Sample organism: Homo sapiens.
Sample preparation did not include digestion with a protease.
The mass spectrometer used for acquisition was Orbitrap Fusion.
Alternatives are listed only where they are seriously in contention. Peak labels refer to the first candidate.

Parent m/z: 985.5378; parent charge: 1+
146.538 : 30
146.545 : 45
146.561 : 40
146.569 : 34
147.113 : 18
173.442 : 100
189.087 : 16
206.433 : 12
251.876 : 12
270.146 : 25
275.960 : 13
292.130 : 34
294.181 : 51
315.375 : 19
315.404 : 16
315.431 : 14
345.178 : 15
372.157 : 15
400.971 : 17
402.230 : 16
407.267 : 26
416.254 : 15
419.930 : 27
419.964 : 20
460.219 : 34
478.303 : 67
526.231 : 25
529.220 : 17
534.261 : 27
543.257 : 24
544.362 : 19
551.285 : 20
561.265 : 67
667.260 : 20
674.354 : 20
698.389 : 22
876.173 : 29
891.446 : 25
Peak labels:
147.113	y1
294.181	y2
407.267	y3
478.303	y4
698.389	y6
189.087	b2
345.178	b4
561.265	b6-H2O
674.354	b7-H2O
292.130	GYA internal
Peptide candidates: {"TSVGYAIFK": 0.99}
Mods: none; Calculated monoisotopic mass: 984.5280 Da; Precursor error: +2.5 ppm; Intensity explained: 32%; Protein: Nucleolar protein 58 (NOP58, Q9Y2X3); Residues: 7-15; Organism: Homo sapiens; Residues the ladder does not order: T1-S2